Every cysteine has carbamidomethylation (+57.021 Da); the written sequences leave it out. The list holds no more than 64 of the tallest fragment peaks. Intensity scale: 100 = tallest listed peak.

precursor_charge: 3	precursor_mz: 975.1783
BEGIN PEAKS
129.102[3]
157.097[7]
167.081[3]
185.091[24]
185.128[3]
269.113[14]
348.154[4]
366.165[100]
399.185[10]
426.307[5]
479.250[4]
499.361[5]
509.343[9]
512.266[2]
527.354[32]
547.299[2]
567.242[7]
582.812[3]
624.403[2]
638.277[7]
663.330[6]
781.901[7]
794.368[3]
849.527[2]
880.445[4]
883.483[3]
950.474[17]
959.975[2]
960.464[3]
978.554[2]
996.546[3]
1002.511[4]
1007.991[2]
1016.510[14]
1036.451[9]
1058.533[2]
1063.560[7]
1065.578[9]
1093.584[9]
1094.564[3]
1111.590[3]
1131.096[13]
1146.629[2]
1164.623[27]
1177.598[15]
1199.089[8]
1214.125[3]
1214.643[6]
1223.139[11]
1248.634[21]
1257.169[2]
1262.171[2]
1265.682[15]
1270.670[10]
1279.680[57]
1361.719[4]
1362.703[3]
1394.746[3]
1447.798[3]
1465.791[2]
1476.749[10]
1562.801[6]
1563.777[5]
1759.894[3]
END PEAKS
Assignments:
157.097  internal-PS-CO
167.081  internal-PS-H2O
185.091  internal-PS
185.128  internal-LA
269.113  y2
348.154  y3-H2O
366.165  y3
399.185  internal-PSVD
426.307  b4
479.250  y4
499.361  a5
509.343  b5-H2O
512.266  internal-PSVDI
527.354  b5
547.299  b10^2+
567.242  internal-PPQED
582.812  b11^2+
624.403  b6
638.277  internal-PPQEDA
663.330  y6
781.901  b15^2+
794.368  y7
880.445  y16^2+
950.474  y8
978.554  b9
1063.560  y9
1065.578  b20^2+
1093.584  b10
1131.096  b21^2+
1164.623  b11
1177.598  y10
1199.089  y22^2+
1214.125  b23-H2O^2+
1223.139  b23^2+
1248.634  y11
1270.670  b24-H2O^2+
1279.680  b24^2+
1361.719  y12
1362.703  b26-H2O^2+
1476.749  y13
1562.801  b15
1759.894  y16
First choice: KILATPPQEDAPSVDIANIRMPSLPSY
Confidence: confident
Calculated mass: 2922.5161 Da; Explained intensity: 84%

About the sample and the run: Species of origin: Homo sapiens. Fragmentation used: HCD.